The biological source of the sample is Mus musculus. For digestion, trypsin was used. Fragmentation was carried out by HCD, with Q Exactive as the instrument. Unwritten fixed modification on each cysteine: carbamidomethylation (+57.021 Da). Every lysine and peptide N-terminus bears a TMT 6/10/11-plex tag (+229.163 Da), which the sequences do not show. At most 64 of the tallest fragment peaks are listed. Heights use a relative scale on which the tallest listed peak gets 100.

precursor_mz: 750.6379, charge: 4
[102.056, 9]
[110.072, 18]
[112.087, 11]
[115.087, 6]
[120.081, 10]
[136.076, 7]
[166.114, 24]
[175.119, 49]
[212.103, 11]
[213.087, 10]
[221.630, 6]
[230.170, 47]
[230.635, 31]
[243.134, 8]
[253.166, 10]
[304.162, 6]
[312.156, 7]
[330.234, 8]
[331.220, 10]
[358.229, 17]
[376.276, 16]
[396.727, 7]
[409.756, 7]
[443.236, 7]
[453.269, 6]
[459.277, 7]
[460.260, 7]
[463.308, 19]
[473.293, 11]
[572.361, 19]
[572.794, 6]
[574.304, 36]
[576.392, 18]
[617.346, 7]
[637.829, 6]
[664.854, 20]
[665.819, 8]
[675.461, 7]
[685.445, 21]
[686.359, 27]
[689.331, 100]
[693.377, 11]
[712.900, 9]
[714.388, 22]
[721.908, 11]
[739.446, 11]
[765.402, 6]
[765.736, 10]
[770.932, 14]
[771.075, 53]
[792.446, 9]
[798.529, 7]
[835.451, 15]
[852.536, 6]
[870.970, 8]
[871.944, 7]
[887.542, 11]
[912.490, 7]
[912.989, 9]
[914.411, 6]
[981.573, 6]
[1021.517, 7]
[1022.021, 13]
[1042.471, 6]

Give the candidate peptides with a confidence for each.
QTDDLRGEIAVLEATVQNNQDERR 99%

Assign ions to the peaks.
Imm-E: 102.056
Imm-R-NH3: 112.087
y2²⁺: 166.114
y1: 175.119
y3-H2O²⁺: 221.630
intact tag: 230.170
y3²⁺: 230.635
internal EI: 243.134
a1: 330.234
y2: 331.220
b1: 358.229
y3-NH3: 443.236
b2: 459.277
y3: 460.260
b8²⁺: 572.794
b3: 574.304
b10²⁺: 664.854
b4: 689.331
b11²⁺: 714.388
b12²⁺: 770.932
y20³⁺: 771.075
b13²⁺: 835.451
b14²⁺: 870.970
y15²⁺: 871.944
b15-H2O²⁺: 912.490
b15-NH3²⁺: 912.989
y7-NH3: 914.411
y18²⁺: 1021.517
y18²⁺ M+1: 1022.021
y8-NH3: 1042.471